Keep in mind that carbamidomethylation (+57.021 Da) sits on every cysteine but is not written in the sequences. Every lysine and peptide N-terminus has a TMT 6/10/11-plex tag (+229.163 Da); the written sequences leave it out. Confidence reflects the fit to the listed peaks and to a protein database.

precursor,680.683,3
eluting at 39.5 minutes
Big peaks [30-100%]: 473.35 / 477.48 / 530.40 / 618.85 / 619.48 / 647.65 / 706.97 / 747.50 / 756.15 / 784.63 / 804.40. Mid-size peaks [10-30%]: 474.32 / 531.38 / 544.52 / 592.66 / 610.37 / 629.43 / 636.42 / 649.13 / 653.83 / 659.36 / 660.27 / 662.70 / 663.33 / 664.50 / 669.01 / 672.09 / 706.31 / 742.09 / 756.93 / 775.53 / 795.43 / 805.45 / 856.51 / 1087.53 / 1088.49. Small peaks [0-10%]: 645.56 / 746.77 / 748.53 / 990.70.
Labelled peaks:
473.35  y2
474.32  y2 isotope
477.48  y8^2
530.40  y3
531.38  y3 isotope
544.52  b10^2
618.85  y11^2
629.43  y4
647.65  y12^2
669.01  b13-H2O^2
706.31  b14^2
756.15  b15^2
775.53  b16-H2O^2
784.63  b16^2
804.40  b7
805.45  b7 isotope
856.51  y7
1087.53  b10
1088.49  b10 isotope
Best hit: GNDGSSGP[+15.9949]P[+15.9949]GPP[+15.9949]GGVGPK
Chance of being right: 40%
Neutral mass: 2039.027 Da

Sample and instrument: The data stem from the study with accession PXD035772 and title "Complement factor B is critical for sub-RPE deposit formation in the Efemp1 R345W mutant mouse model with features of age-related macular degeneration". Sampled organism(s): Mus musculus. Proteolysis was carried out with trypsin. Spectra from Orbitrap Fusion Lumos, fragmentation method CID. Fragment m/z values are accurate only to about 0.5.